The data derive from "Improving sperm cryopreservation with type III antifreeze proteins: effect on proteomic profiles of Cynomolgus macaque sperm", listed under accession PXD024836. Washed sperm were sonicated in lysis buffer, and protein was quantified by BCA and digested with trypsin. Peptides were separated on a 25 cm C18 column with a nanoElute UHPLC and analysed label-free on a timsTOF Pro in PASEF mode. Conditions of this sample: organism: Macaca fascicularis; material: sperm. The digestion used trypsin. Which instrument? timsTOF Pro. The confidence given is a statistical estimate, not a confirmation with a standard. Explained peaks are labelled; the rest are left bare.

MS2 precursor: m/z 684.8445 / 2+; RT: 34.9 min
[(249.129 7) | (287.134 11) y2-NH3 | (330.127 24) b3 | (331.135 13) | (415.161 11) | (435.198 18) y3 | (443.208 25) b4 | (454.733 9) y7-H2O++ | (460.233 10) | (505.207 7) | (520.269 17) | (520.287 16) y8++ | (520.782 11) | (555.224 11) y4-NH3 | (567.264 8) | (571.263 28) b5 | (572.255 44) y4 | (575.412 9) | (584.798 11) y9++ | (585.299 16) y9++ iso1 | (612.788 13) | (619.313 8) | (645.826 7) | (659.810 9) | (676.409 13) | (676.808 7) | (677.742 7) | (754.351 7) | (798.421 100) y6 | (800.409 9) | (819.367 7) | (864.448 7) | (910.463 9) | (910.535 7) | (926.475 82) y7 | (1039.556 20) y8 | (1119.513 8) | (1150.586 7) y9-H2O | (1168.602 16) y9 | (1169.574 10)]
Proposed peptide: AEEIQIIHMER, 0.99
Modified residues: none | Formula: C58H97N17O19S | Monoisotopic mass: 1367.6867 Da | Mass error: -9.0 ppm | Bonds covered: 6 of 10 | Neutral mass: 1367.674 Da | Specificity: one end was not made by the enzyme | Residues the ladder does not order: A1-E2, M9-R11